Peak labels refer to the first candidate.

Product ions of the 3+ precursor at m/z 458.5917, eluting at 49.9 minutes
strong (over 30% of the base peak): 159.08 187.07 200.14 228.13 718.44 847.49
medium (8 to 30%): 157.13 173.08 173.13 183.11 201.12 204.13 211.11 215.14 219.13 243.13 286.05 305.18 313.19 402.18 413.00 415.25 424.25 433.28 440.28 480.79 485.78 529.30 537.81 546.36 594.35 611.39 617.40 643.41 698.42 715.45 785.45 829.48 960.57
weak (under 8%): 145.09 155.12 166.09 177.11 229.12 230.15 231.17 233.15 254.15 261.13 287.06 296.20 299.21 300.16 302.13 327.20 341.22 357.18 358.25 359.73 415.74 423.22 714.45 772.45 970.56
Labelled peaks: [(204.13, "y2"), (305.18, "y3"), (433.28, "y4"), (546.36, "y5"), (617.40, "y6"), (718.44, "y7"), (359.73, "y7++"), (847.49, "y8"), (424.25, "y8++"), (960.57, "y9"), (480.79, "y9++"), (537.81, "y10++"), (594.35, "y11++"), (187.07, "b2"), (300.16, "b3"), (829.48, "y8-H2O"), (415.25, "y8-H2O++"), (529.30, "y10-NH3++"), (159.08, "a2"), (200.14, "int(LN-CO)"), (215.14, "int(IE-CO)"), (228.13, "int(LN)"), (230.15, "int(KT)"), (243.13, "int(IE)"), (302.13, "int(ETA)"), (341.22, "int(LNI)"), (357.18, "int(NIE)"), (358.25, "int(KTK)")]
Suggested sequence: DALNIETAIKTKG, very high
Modified residues: none
Calculated monoisotopic mass: 1372.7562 Da
Explained intensity: 64%
Backbone bonds with an ion: 10 of 12
Observed mass: 1372.753 Da
Order not fixed by the main ion series: D1-A2, K12-G13

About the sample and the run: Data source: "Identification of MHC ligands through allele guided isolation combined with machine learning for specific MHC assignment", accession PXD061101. Source organism: Homo sapiens. Sample conditions: strain: LP-1; material: cell line MHC class I immunopeptides; extract: 20% acetonitrile C18 elution. Enzyme: none (no digestion step). For these measurements the instrument was Q Exactive and fragmentation was done by HCD.